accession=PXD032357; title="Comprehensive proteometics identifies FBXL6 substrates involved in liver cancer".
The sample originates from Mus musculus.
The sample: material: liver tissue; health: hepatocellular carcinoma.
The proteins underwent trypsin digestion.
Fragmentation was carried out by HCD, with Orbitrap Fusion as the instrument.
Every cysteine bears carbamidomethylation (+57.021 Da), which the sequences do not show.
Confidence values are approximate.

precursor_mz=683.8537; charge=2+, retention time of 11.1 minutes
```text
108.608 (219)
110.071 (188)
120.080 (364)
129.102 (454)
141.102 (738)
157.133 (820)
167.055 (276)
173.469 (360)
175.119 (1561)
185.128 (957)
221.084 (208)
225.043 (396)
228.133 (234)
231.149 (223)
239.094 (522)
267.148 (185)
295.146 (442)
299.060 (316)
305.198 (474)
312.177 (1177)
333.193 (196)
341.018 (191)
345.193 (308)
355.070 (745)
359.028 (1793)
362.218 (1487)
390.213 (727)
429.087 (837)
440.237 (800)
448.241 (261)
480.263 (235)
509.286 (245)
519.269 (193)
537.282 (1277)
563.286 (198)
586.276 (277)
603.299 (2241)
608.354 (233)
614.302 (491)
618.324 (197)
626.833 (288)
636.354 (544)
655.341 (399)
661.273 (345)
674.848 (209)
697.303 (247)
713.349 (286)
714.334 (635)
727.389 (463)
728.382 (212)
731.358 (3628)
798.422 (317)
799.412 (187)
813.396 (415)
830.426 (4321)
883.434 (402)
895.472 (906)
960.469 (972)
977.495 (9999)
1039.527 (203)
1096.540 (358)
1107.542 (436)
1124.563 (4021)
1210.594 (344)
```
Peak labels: 110.07: immonium H, 120.08: immonium F, 175.12: y1+, 228.13: internal-VQ, 267.15: internal-FF-CO, 295.15: internal-FF, 312.18: y2+, 362.22: a2+, 390.21: b2+, 440.24: y3+, 509.29: a3+, 519.27: b3-H2O+, 537.28: b3+, 586.28: y4-NH3+, 603.30: y4+, 608.35: a4+, 636.35: b4+, 674.85: prec-H2O++, 714.33: y5-NH3+, 731.36: y5+, 813.40: y6-NH3+, 830.43: y6+, 960.47: y7-NH3+, 977.50: y7+, 1107.54: y8-NH3+, 1124.56: y8+
Ranking:
* K(+114.04)FFVQYQHR (99%)
Modified residues: a diglycine remnant of ubiquitin on K1
Formula: C64H91N19O15
Precursor error: -1.0 ppm
Explained intensity: 69%
Bonds covered: 8 of 8
Residues the ladder does not order: none